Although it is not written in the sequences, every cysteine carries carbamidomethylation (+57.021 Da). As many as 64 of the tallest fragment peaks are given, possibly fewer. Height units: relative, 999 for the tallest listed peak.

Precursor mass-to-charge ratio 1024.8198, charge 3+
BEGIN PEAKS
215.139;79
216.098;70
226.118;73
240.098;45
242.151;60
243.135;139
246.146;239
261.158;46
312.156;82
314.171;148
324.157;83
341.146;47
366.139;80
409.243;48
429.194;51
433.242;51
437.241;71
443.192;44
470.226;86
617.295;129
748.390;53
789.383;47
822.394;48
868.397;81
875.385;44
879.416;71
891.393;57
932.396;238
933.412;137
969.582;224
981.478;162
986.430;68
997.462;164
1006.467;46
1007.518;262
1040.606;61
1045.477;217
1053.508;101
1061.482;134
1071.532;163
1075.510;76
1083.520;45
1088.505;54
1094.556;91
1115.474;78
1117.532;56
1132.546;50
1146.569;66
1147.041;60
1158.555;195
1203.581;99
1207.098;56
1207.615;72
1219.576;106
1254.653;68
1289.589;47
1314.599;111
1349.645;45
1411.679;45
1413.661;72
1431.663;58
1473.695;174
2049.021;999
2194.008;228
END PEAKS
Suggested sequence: IEAFSSPPELPDVMKPQDSGSTANEQAVQ - 0.90
Mods: none; Chemical formula: C131H206N34O49S; Monoisotopic mass: 3071.4394 Da; Error: -0.6 ppm; Cleavages seen: 7 of 28; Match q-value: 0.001; Protein: Elongin-B (elob, F1QF30); Protein positions: 91-119; Species: Danio rerio; Observed mass: 3071.438 Da; Stretches of unproven order: I1-E2, F4-S6, P7-L10, P11-K15, P16-E25, Q26-A27, V28-Q29
Peak identities: 246.146 y2; 1071.532 b10; 314.171 b3; 243.135 b2; 617.295 b6-H2O; 1314.599 b25++; 1219.576 y23++; 1053.508 b10-H2O; 215.139 a2; 1431.663 y14

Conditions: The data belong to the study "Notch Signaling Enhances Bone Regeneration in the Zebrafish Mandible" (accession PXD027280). This sample is of Danio rerio origin. Homogenized mandible tissue protein (200 µg) digested by FASP with LysC and trypsin, C18 desalted; nanoUPLC 180 min reversed-phase gradient on Q Exactive HF, positive ESI, Top15 data-dependent HCD. Sample details: material: regenerating mandible tissue. Protein cleavage by trypsin. The instrument used was Q Exactive HF. Fragment peaks have been charge-reduced to 1+ wherever their charge could be determined.